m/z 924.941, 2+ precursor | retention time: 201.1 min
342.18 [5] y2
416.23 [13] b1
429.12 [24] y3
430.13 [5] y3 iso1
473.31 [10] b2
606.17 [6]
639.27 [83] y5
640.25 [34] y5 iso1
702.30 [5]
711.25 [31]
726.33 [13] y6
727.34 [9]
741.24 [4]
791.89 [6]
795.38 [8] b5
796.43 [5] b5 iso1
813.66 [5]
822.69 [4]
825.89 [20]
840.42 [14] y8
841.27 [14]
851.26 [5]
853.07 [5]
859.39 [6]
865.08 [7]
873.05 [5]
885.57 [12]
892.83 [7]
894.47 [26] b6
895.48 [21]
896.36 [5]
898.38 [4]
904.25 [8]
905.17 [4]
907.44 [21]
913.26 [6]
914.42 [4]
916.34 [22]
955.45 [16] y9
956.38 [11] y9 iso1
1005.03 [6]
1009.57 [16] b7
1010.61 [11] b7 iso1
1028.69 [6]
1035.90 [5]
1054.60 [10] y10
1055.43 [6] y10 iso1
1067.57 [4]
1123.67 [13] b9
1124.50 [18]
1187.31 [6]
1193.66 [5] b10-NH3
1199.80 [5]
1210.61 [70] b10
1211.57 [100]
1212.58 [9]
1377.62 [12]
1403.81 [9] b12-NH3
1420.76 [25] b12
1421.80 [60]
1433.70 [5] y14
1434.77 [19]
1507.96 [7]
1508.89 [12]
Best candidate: [TMT6plex]-WGPPQVDGGSPISC[Carbamidomethyl]Y
Confidence: very high
PTMs: a TMT 6/10/11-plex tag on the N-terminus and carbamidomethylation on C14; Backbone bonds with an ion: 9 of 14; Source protein: Fibronectin type III domain containing 3a (Fndc3a, A0A8I6AXU9); Residues: 703-717; Peptide ends: one end was not made by the enzyme; Residues the ladder does not order: P3-Q5, P11-I12, C14-Y15

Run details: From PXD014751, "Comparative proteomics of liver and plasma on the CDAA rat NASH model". Organism(s): Rattus norvegicus. Sample conditions: strain: Han Wistar (RjHan:WI); time: 12 weeks on diet; diet: CDAA and CSAA animals mixed in one TMT plex. Proteolytic enzyme: trypsin. Data were collected with CID fragmentation on Orbitrap Fusion Lumos. MS2 resolution: low (0.5 m/z tolerance).